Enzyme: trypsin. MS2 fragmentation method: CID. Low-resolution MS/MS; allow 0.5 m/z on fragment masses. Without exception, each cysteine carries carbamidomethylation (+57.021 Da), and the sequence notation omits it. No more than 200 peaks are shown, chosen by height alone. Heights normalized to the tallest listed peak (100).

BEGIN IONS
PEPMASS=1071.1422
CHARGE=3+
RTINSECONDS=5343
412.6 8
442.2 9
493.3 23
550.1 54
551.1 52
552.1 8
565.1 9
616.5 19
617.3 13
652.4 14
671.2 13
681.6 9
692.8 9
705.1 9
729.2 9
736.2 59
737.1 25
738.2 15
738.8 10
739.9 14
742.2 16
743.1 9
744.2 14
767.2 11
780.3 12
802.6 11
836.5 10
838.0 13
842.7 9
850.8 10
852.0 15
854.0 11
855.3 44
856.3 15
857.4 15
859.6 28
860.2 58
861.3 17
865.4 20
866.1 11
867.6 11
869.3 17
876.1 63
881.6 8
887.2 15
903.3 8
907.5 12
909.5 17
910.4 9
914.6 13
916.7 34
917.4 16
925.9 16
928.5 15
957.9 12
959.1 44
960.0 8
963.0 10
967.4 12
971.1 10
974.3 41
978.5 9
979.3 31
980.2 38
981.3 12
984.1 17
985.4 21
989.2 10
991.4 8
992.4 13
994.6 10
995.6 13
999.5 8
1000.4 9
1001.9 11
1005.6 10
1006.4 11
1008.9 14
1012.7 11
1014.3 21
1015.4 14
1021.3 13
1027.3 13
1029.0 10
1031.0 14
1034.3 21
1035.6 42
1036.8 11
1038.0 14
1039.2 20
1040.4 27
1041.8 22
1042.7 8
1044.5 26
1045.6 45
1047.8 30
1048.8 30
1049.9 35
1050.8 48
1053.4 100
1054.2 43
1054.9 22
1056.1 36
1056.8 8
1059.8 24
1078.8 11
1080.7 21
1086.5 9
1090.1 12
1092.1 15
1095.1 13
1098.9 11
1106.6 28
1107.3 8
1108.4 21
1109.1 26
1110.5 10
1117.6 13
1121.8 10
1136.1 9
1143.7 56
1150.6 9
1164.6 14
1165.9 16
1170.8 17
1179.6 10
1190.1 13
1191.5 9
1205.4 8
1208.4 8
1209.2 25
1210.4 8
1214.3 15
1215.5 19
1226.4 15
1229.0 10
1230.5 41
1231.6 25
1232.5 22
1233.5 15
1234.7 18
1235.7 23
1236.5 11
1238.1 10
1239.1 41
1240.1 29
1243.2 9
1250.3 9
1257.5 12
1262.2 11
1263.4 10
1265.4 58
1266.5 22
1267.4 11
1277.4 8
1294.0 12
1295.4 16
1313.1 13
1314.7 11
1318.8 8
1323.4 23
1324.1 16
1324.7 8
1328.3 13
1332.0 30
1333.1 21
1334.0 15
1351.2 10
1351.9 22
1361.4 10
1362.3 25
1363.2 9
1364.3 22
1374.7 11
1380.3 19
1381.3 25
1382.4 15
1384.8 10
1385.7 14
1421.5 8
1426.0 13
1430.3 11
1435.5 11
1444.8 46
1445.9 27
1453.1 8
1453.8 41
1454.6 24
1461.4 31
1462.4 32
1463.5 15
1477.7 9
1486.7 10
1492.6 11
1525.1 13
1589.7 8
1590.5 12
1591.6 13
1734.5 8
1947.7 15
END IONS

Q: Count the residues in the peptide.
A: 27 residues.

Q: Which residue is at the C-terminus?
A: That is lysine (K).

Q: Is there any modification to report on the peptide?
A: No, none to report.

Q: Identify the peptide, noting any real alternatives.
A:
1. DPTQQTAIDNFMVQELDGTQNEWGWCK (firm, 99%)

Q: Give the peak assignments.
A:
b4: 442.2
y4: 550.1
b6: 671.2
y5: 736.2
y5 13C: 737.1
b7: 742.2
b7 13C: 743.1
b8: 855.3
b8 13C: 856.3
b15^2: 860.2
y14^2: 876.1
b16^2: 916.7
b17^2: 974.3
y7: 979.3
b19^2: 1053.4
y8: 1107.3
y9: 1208.4
y20^2: 1235.7
y10: 1265.4
y10 13C: 1266.5
b23^2: 1332.0
y23^2: 1385.7
b25^2: 1453.1
b14: 1589.7

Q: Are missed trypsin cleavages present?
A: No, none.